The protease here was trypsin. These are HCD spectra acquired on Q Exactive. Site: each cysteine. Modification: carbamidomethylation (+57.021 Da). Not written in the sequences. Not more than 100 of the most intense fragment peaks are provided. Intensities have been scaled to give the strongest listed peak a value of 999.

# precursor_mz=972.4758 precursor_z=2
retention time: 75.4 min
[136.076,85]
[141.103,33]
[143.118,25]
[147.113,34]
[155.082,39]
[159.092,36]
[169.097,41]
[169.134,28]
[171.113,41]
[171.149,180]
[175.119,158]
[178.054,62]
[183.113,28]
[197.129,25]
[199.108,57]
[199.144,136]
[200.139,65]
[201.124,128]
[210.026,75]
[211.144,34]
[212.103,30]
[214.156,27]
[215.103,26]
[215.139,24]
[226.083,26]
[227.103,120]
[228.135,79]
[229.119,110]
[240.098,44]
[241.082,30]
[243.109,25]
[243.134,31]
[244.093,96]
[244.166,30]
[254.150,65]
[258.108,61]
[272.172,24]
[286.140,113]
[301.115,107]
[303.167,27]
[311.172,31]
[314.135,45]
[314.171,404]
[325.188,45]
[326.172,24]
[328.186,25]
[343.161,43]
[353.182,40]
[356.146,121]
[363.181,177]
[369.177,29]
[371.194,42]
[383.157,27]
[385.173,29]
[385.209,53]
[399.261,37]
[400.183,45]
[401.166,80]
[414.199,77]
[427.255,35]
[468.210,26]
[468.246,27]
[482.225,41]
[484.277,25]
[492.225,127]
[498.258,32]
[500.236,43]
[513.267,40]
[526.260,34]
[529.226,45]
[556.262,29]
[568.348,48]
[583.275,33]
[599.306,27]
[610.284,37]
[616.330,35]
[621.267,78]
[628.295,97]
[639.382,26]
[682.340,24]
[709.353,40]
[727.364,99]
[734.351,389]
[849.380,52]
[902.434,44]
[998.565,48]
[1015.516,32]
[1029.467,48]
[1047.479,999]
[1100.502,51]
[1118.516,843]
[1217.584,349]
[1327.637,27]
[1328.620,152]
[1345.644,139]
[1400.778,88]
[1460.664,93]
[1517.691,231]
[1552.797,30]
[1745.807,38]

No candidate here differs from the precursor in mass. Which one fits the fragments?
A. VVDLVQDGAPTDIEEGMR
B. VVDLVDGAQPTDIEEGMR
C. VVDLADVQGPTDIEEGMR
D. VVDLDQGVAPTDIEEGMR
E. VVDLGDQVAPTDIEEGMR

Option E, VVDLGDQVAPTDIEEGMR.

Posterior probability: 99%
Assigned peaks: 141.10 is internal-AP-CO | 143.12 is internal-LG-CO | 169.10 is internal-AP | 171.11 is internal-LG | 171.15 is a2 | 175.12 is y1 | 199.11 is internal-PT | 199.14 is b2 | 200.14 is internal-QV-CO | 201.12 is internal-DL-CO | 215.10 is internal-VD | 215.14 is internal-IE-CO | 228.14 is internal-QV | 229.12 is internal-DL | 243.13 is internal-IE | 244.09 is internal-DQ | 286.14 is internal-DLG | 301.12 is internal-GDQ | 314.14 is internal-PTD | 314.17 is b3 | 328.19 is internal-VDL | 343.16 is internal-DQV | 363.18 is y3 | 385.17 is internal-APTD | 385.21 is internal-VDLG | 399.26 is a4 | 400.18 is internal-GDQV | 401.17 is internal-DLGD | 414.20 is internal-LGDQ | 427.26 is b4 | 484.28 is b5 | 492.23 is y4 | 556.26 is internal-PTDIE | 599.31 is b6 | 621.27 is y5 | 709.35 is b7-H2O | 727.36 is b7 | 734.35 is y6 | 849.38 is y7 | 1029.47 is y9-H2O | 1047.48 is y9 | 1100.50 is y10-H2O | 1118.52 is y10 | 1217.58 is y11 | 1327.64 is y12-H2O | 1328.62 is y12-NH3 | 1345.64 is y12 | 1460.66 is y13 | 1517.69 is y14 | 1745.81 is y16